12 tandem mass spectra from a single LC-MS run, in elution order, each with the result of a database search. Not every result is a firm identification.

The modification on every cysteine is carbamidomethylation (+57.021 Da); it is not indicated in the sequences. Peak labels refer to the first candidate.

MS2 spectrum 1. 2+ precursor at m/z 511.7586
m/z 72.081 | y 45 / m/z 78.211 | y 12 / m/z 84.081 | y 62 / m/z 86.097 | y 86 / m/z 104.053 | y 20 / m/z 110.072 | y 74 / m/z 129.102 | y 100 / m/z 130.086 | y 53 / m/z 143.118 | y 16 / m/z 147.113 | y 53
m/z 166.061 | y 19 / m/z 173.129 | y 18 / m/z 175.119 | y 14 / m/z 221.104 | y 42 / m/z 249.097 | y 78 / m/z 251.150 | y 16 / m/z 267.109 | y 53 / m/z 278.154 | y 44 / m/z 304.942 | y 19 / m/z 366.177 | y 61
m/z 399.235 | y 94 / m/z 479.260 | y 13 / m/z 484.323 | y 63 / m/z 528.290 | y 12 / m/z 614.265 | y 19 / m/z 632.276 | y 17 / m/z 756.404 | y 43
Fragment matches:
| m/z | ion |
|---|---|
| 84.08 | immonium K-NH3 |
| 86.10 | immonium L/I |
| 104.05 | immonium M |
| 110.07 | immonium H |
| 129.10 | y1-H2O |
| 130.09 | y1-NH3 |
| 147.11 | y1 |
| 249.10 | b2-H2O |
| 251.15 | internal-HI |
| 267.11 | b2 |
| 278.15 | y2 |
| 366.18 | internal-HID |
| 479.26 | internal-IDHL |
| 528.29 | y4 |
| 614.27 | b5-H2O |
| 632.28 | b5 |
| 756.40 | y6 |
Top candidate: EHIDHLMK (0.99)

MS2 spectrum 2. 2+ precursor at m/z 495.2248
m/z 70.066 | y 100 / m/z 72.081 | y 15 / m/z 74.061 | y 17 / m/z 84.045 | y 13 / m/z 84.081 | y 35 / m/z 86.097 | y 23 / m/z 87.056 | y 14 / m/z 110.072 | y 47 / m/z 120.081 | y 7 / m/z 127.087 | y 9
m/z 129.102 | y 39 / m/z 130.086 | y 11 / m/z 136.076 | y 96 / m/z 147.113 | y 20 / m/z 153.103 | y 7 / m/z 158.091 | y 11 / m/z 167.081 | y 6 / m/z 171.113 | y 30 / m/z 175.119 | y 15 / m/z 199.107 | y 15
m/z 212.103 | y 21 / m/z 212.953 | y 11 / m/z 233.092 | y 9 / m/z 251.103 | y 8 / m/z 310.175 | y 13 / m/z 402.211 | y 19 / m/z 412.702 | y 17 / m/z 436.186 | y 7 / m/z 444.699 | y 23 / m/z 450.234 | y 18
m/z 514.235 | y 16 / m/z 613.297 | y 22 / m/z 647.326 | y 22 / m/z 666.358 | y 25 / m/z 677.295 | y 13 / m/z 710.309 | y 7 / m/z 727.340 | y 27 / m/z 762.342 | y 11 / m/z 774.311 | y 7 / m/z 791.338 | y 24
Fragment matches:
| m/z | ion |
|---|---|
| 70.07 | immonium P |
| 74.06 | a1 |
| 84.08 | immonium K-NH3 |
| 87.06 | immonium N |
| 129.10 | y1-H2O |
| 130.09 | y1-NH3 |
| 136.08 | immonium Y |
| 147.11 | y1 |
| 171.11 | a2 |
| 199.11 | b2 |
| 212.10 | internal-PN |
| 310.18 | y2 |
| 412.70 | y7-CH4SO++ |
| 436.19 | y7-NH3++ |
| 444.70 | y7++ |
| 450.23 | y4-CH4SO |
| 514.24 | y4 |
| 613.30 | y5-CH4SO |
| 677.30 | y5 |
| 727.34 | y6-CH4SO |
| 774.31 | y6-NH3 |
| 791.34 | y6 |
Top candidate: TPNYGM(ox)YK (0.99)

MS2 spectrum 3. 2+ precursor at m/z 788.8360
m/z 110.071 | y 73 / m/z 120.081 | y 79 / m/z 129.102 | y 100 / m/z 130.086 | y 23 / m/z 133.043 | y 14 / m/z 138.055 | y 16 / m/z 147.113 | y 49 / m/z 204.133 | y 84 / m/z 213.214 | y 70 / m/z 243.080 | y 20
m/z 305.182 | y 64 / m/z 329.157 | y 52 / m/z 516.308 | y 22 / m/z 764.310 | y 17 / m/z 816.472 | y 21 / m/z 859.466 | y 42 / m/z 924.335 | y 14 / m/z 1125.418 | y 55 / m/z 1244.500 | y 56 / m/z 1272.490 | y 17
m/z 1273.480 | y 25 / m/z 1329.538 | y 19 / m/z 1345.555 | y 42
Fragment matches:
| m/z | ion |
|---|---|
| 120.08 | immonium F |
| 129.10 | y1-H2O |
| 130.09 | y1-NH3 |
| 133.04 | immonium C(cam) |
| 147.11 | y1 |
| 204.13 | y2 |
| 305.18 | y3 |
| 329.16 | b3 |
| 764.31 | b6 |
| 924.34 | b7 |
| 1125.42 | b10 |
| 1244.50 | a11 |
| 1272.49 | b11 |
Top candidate: RGDQCFCSGGFTGK (0.99)

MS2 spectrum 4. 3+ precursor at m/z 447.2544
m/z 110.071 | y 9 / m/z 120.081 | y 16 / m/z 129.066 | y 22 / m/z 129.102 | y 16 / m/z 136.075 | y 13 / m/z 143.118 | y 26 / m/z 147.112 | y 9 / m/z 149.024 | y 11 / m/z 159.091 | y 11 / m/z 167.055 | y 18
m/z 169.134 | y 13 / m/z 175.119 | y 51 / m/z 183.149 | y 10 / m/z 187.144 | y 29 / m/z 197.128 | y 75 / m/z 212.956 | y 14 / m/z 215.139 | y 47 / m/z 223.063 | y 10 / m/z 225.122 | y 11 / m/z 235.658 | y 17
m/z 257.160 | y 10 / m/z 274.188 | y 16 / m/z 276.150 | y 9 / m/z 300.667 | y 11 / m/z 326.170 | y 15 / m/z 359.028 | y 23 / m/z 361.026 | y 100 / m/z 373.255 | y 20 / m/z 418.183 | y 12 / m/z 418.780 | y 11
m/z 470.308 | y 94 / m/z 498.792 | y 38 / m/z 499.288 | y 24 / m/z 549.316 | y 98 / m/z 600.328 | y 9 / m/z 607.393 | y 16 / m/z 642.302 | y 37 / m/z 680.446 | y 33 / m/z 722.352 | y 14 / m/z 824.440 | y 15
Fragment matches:
| m/z | ion |
|---|---|
| 169.13 | internal-PV-CO |
| 175.12 | y1 |
| 197.13 | internal-PV |
| 215.14 | a2 |
| 225.12 | b2-H2O |
| 235.66 | y4++ |
| 257.16 | y2-NH3 |
| 274.19 | y2 |
| 326.17 | b3-H2O |
| 373.26 | y3 |
| 418.18 | internal-TCR |
| 418.78 | y7++ |
| 470.31 | y4 |
| 498.79 | y8++ |
| 549.32 | y9++ |
| 642.30 | b5-H2O |
| 680.45 | y6 |
Top candidate: EITCRPLPVVR (0.99)

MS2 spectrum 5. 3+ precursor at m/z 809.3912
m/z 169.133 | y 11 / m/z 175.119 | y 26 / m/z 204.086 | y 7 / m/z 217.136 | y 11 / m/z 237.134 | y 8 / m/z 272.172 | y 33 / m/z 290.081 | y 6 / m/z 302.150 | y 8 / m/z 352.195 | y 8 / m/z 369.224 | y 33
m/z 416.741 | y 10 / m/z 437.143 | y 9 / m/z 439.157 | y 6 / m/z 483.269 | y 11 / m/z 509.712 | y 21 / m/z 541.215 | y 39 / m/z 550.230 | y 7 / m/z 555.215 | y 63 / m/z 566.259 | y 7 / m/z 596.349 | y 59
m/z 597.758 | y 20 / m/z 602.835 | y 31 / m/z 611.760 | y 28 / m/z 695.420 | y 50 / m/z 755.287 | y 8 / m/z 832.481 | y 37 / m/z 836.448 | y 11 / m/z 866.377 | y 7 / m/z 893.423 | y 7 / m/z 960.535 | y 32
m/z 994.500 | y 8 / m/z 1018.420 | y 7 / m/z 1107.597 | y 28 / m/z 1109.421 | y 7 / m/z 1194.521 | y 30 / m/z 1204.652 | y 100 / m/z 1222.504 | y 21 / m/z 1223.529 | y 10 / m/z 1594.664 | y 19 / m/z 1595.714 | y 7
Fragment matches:
| m/z | ion |
|---|---|
| 175.12 | y1 |
| 237.13 | internal-HV |
| 272.17 | y2 |
| 302.15 | internal-PFG |
| 352.20 | y3-NH3 |
| 369.22 | y3 |
| 416.74 | y7++ |
| 439.16 | b4 |
| 483.27 | y4 |
| 555.22 | b9++ |
| 596.35 | y5 |
| 602.84 | y11++ |
| 611.76 | b10++ |
| 695.42 | y6 |
| 755.29 | b6 |
| 832.48 | y7 |
| 836.45 | y15++ |
| 866.38 | b15++ |
| 960.54 | y9 |
| 994.50 | y17++ |
| 1107.60 | y10 |
| 1109.42 | b9 |
| 1204.65 | y11 |
| 1222.50 | b10 |
| 1594.66 | b14 |
Top candidate: ADDHCRPPCIPFGAHVINPPR (0.99)

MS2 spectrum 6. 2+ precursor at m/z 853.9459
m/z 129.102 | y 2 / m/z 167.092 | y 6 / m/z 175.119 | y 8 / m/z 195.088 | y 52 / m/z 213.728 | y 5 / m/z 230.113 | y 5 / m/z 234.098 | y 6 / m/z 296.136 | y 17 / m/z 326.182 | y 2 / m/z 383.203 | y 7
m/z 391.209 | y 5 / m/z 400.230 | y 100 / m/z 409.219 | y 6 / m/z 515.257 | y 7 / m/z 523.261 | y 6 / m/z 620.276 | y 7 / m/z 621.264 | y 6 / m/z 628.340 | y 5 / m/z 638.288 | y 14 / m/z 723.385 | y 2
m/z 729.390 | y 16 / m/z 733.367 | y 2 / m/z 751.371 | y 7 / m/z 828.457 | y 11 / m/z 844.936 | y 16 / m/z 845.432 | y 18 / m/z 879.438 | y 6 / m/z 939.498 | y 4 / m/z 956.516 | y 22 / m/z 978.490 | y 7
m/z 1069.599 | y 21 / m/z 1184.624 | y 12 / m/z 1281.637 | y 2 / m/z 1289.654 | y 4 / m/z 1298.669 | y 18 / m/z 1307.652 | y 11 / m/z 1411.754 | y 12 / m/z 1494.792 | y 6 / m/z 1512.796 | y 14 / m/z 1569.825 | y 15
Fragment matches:
| m/z | ion |
|---|---|
| 167.09 | a2 |
| 175.12 | y1 |
| 195.09 | b2 |
| 296.14 | b3 |
| 326.18 | y3-NH3 |
| 383.20 | y4-NH3 |
| 391.21 | b4-H2O |
| 400.23 | y4 |
| 409.22 | b4 |
| 515.26 | y5 |
| 523.26 | b5 |
| 620.28 | b6-H2O |
| 621.26 | b6-NH3 |
| 628.34 | y6 |
| 638.29 | b6 |
| 729.39 | y7 |
| 733.37 | b7-H2O |
| 751.37 | b7 |
| 828.46 | y8 |
| 844.94 | prec-H2O++ |
| 845.43 | prec-NH3++ |
| 879.44 | b8 |
| 939.50 | y9-NH3 |
| 956.52 | y9 |
| 1069.60 | y10 |
| 1184.62 | y11 |
| 1281.64 | y12-NH3 |
| 1289.65 | b12-H2O |
| 1298.67 | y12 |
| 1307.65 | b12 |
| 1411.75 | y13 |
| 1494.79 | y14-H2O |
| 1512.80 | y14 |
| 1569.83 | y15 |
Top candidate: HGTLNDIQVTIDGPAR (0.99)

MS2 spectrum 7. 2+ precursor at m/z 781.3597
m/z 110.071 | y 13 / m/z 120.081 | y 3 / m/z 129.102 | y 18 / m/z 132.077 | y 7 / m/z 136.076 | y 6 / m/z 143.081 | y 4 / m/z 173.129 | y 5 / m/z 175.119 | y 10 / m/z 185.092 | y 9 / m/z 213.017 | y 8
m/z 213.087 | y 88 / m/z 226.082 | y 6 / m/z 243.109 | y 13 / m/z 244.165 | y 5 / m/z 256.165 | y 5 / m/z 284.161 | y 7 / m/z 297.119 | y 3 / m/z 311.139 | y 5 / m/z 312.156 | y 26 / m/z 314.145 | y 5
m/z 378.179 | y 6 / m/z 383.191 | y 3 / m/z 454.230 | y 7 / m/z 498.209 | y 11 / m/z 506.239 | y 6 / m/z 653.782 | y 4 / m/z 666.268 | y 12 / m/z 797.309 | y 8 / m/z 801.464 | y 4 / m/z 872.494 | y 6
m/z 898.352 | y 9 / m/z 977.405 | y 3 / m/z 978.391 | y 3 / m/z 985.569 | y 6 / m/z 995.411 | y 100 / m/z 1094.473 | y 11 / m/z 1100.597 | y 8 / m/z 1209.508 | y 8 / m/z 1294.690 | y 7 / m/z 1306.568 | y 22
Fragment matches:
| m/z | ion |
|---|---|
| 129.10 | y1-H2O |
| 143.08 | b2 |
| 185.09 | internal-PD-CO |
| 213.09 | internal-PD |
| 256.17 | b3 |
| 312.16 | internal-PDV |
| 378.18 | y3 |
| 498.21 | y8++ |
| 506.24 | y4 |
| 653.78 | y11++ |
| 666.27 | y5 |
| 797.31 | y6 |
| 898.35 | y7 |
| 977.41 | y8-H2O |
| 978.39 | y8-NH3 |
| 995.41 | y8 |
| 1094.47 | y9 |
| 1209.51 | y10 |
| 1306.57 | y11 |
Top candidate: AAIPDVPTMCQCAK (0.99)

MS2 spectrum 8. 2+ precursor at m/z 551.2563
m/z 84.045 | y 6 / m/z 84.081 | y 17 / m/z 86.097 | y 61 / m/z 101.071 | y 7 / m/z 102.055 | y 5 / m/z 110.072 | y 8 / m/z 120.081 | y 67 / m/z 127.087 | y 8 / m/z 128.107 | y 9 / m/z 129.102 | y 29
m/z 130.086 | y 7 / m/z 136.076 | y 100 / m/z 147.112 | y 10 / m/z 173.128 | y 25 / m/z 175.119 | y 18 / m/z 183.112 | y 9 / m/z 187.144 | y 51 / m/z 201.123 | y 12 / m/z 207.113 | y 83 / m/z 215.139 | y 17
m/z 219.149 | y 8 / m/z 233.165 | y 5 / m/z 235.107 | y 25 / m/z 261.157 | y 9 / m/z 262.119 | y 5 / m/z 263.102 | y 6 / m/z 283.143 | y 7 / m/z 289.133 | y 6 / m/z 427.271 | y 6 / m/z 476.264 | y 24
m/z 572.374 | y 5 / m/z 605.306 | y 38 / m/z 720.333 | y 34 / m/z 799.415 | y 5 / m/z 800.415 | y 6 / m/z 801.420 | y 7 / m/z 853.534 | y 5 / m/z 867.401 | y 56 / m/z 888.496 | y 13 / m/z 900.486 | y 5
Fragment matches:
| m/z | ion |
|---|---|
| 84.05 | immonium E-H2O |
| 86.10 | immonium L/I |
| 102.06 | immonium E |
| 120.08 | immonium F |
| 136.08 | immonium Y |
| 175.12 | y1 |
| 207.11 | a2 |
| 235.11 | b2 |
| 263.10 | internal-FD |
| 289.13 | y2-NH3 |
| 476.26 | y4 |
| 605.31 | y5 |
| 720.33 | y6 |
| 867.40 | y7 |
Top candidate: AYFDEGLMR (0.99)

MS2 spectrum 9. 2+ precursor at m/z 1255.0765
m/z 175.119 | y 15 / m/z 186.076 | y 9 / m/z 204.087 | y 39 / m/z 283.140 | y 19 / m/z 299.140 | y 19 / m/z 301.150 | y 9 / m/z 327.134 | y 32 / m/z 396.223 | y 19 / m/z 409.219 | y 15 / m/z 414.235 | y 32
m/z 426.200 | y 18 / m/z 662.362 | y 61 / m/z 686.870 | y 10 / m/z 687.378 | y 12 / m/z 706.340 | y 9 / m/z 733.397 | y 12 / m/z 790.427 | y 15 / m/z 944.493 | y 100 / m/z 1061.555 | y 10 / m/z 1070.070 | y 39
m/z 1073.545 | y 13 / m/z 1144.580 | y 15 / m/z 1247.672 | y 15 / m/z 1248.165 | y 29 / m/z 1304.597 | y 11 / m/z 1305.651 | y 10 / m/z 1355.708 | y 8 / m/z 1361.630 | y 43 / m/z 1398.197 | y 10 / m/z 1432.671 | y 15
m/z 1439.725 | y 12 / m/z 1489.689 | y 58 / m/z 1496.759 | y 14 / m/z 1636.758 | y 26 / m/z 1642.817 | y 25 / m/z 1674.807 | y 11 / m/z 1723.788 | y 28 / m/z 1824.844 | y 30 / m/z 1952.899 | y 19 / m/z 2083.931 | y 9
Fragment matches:
| m/z | ion |
|---|---|
| 175.12 | y1 |
| 283.14 | internal-PNA |
| 299.14 | a2 |
| 327.13 | b2 |
| 409.22 | y3 |
| 426.20 | b3 |
| 662.36 | y6 |
| 733.40 | y7 |
| 944.49 | y9 |
| 1073.55 | y10 |
| 1144.58 | y11 |
| 1304.60 | y12 |
| 1361.63 | y13 |
| 1432.67 | y14 |
| 1489.69 | y15 |
| 1636.76 | y16 |
| 1723.79 | y17 |
| 1824.84 | y18 |
| 1952.90 | y20 |
| 2083.93 | y21 |
Top candidate: YYVMGATSFGAGCAEPNAPGVYAR (0.90)

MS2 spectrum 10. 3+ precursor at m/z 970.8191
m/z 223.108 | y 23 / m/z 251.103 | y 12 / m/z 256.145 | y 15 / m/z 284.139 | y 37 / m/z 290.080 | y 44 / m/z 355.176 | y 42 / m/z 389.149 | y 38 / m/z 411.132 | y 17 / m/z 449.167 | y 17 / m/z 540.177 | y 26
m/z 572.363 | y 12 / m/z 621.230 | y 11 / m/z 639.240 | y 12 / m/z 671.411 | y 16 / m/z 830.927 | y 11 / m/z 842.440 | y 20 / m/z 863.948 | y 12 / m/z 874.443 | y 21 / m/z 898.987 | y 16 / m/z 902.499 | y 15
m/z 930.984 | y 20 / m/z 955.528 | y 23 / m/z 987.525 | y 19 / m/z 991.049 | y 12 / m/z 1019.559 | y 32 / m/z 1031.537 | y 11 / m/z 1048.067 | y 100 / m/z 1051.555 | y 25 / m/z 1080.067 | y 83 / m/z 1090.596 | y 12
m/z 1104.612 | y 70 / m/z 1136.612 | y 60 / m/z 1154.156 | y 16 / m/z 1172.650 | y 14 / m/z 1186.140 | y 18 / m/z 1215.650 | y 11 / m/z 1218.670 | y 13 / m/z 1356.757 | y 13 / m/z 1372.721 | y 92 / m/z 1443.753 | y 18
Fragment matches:
| m/z | ion |
|---|---|
| 223.11 | a2 |
| 251.10 | b2 |
| 389.15 | internal-CEV |
| 411.13 | b3 |
| 540.18 | b4 |
| 572.36 | y5 |
| 621.23 | b5-H2O |
| 639.24 | b5 |
| 830.93 | y16++ |
| 842.44 | y17-CH4SO++ |
| 874.44 | y17++ |
| 898.99 | y18-CH4SO++ |
| 930.98 | y18++ |
| 955.53 | y19-CH4SO++ |
| 987.53 | y19++ |
| 1019.56 | y21-CH4SO++ |
| 1048.07 | y22-CH4SO++ |
| 1051.56 | y21++ |
| 1080.07 | y22++ |
| 1104.61 | y23-CH4SO++ |
| 1136.61 | y23++ |
| 1186.14 | y24++ |
Top candidate: SYCEVLGGALLSPVSQSM(ox)ATAAEGALRR (0.90)

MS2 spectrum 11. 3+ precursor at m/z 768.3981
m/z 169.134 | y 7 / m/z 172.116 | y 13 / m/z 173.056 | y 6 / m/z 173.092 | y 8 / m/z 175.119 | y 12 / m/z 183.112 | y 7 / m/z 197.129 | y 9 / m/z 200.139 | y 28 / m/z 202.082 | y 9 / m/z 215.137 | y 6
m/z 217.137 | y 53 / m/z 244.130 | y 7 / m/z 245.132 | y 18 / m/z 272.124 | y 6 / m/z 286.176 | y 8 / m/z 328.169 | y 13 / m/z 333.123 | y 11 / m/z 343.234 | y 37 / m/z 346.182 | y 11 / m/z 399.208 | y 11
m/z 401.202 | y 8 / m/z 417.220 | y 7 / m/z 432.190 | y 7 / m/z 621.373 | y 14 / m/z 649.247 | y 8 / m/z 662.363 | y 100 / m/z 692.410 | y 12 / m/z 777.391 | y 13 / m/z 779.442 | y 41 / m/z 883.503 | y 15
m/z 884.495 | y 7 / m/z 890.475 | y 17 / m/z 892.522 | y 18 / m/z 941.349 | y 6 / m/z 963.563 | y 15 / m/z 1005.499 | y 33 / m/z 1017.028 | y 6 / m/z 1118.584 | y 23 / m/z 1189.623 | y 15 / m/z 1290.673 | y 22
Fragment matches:
| m/z | ion |
|---|---|
| 173.06 | b2 |
| 244.13 | a3 |
| 272.12 | b3 |
| 343.23 | y3 |
| 883.50 | y8 |
Top candidate: DGVSNMVISEIKM(ox)PTGWVPVK (0.40); or DGVSNM(ox)VISEIKMPTGWVPVK (0.15)

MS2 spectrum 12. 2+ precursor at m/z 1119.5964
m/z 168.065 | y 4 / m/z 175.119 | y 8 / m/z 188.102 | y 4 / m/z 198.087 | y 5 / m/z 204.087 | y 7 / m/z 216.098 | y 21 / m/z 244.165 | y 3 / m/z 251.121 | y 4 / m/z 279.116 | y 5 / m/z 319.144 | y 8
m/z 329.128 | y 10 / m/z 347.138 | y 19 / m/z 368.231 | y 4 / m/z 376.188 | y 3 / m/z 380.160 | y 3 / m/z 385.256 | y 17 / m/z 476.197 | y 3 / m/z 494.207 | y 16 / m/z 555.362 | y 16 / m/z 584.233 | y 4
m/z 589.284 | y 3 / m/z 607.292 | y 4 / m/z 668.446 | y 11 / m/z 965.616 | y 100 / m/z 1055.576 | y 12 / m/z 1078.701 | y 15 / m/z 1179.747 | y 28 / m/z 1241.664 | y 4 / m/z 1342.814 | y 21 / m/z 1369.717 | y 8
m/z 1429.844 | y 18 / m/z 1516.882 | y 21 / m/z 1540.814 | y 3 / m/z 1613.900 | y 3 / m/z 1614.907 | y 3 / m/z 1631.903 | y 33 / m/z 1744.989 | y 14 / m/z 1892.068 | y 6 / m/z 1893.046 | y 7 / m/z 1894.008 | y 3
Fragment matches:
| m/z | ion |
|---|---|
| 175.12 | y1 |
| 188.10 | a2 |
| 198.09 | b2-H2O |
| 216.10 | b2 |
| 251.12 | internal-MF-CO |
| 279.12 | internal-MF |
| 319.14 | a3 |
| 329.13 | b3-H2O |
| 347.14 | b3 |
| 368.23 | y3-NH3 |
| 376.19 | internal-FID |
| 385.26 | y3 |
| 476.20 | b4-H2O |
| 494.21 | b4 |
| 555.36 | y5 |
| 589.28 | b5-H2O |
| 607.29 | b5 |
| 668.45 | y6 |
| 965.62 | y9 |
| 1078.70 | y10 |
| 1179.75 | y11 |
| 1342.81 | y12 |
| 1429.84 | y13 |
| 1516.88 | y14 |
| 1613.90 | y15-H2O |
| 1614.91 | y15-H2O M+1 |
| 1631.90 | y15 |
| 1744.99 | y16 |
| 1892.07 | y17 |
Top candidate: NTMFIDSSYTIPTVIGLPLR (0.99)

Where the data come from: The sample material stems from Dreissena polymorpha. Digestion enzyme: trypsin. Source instrument: Q Exactive HF.